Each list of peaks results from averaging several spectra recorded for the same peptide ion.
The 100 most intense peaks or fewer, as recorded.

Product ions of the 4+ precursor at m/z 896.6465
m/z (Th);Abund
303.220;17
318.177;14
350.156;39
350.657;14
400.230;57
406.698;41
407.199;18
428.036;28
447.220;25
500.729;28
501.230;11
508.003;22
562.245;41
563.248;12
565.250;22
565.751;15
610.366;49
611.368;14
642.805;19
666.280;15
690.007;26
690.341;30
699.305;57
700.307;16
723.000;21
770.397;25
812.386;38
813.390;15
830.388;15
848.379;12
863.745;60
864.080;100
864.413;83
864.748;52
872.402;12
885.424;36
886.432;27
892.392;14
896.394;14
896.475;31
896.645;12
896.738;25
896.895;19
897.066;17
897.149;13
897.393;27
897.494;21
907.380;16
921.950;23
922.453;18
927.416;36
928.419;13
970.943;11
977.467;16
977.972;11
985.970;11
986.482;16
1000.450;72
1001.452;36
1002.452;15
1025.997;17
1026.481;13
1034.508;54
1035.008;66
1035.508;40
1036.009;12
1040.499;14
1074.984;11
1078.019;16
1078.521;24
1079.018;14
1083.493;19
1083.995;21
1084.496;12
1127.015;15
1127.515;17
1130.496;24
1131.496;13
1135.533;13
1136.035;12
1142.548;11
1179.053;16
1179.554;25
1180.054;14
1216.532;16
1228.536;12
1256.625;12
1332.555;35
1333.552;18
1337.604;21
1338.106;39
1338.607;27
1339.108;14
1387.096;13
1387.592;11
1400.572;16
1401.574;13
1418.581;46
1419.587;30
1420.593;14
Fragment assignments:
m/z 318.18: y3 +NGK
m/z 447.22: y4 +E
m/z 562.25: y5 +D
m/z 699.31: y6 +H
m/z 350.16: y6++
m/z 812.39: y7 +I
m/z 406.70: y7++
m/z 927.42: y8 +D
m/z 1040.50: y9 +L
m/z 970.94: y16++
m/z 1083.49: y18++ +PQ
m/z 1127.02: y19++ +S
m/z 400.23: b4
m/z 610.37: b6 +PL
m/z 770.40: b7 +C[+57.0215]
m/z 885.42: b8 +D
m/z 1000.45: b9 +D
m/z 500.73: b9++
m/z 565.25: b10++ +E
m/z 1216.53: b11 +S
m/z 666.28: b12++ +D
m/z 1418.58: b13 +S
m/z 921.95: y16-H3PO4++
m/z 1034.51: y18-H3PO4++
m/z 1074.98: y18-NH3++
m/z 1078.02: y19-H3PO4++
m/z 1135.53: y20-H3PO4++
m/z 1179.05: y21-H3PO4++
m/z 1400.57: b13-H2O
m/z 1337.60: b24-H3PO4++
m/z 892.39: precursor-NH3++++
m/z 896.65: precursor++++
m/z 350.66: y6++ iso1
m/z 407.20: y7++ iso1
m/z 501.23: b9++ iso1
m/z 563.25: y5 iso1
m/z 565.75: b10++ iso1
m/z 611.37: b6 iso1
m/z 700.31: y6 iso1
m/z 813.39: y7 iso1
m/z 886.43: b8 iso1
m/z 896.90: precursor++++ iso1
m/z 897.15: precursor++++ iso2
m/z 897.39: precursor++++ iso3
m/z 922.45: y16-H3PO4++ iso1
m/z 928.42: y8 iso1
m/z 1001.45: b9 iso1
m/z 1002.45: b9 iso2
m/z 1035.01: y18-H3PO4++ iso1
m/z 1035.51: y18-H3PO4++ iso2
m/z 1036.01: y18-H3PO4++ iso3
m/z 1078.52: y19-H3PO4++ iso1
m/z 1079.02: y19-H3PO4++ iso2
m/z 1084.00: y18++ iso1
m/z 1084.50: y18++ iso2
m/z 1127.52: y19++ iso1
m/z 1136.04: y20-H3PO4++ iso1
m/z 1179.55: y21-H3PO4++ iso1
m/z 1180.05: y21-H3PO4++ iso2
m/z 1338.11: b24-H3PO4++ iso1
m/z 1338.61: b24-H3PO4++ iso2
m/z 1339.11: b24-H3PO4++ iso3
m/z 1401.57: b13-H2O iso1
m/z 1419.59: b13 iso1
m/z 1420.59: b13 iso2
Plausible peptides:
- SGVRPLC[+57.0215]DDESDSPQAIT[+79.9663]RDYTLDIHDENGK 0.90
- SGVRPLC[+57.0215]DDESDSPQAITRDYT[+79.9663]LDIHDENGK 0.05
Molecular formula: C144H228N43O60PS | Monoisotopic mass: 3582.5570 Da | Protein match: Aerobic glycerol-3-phosphate dehydrogenase (glpD, P13035) | Position in protein: 314-344 | Order taken from the database: S1-R4, P5-L6, P14-Q15, A16-T22, N29-K31

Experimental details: Origin (species): Escherichia coli. The peptide ions were fragmented by HCD.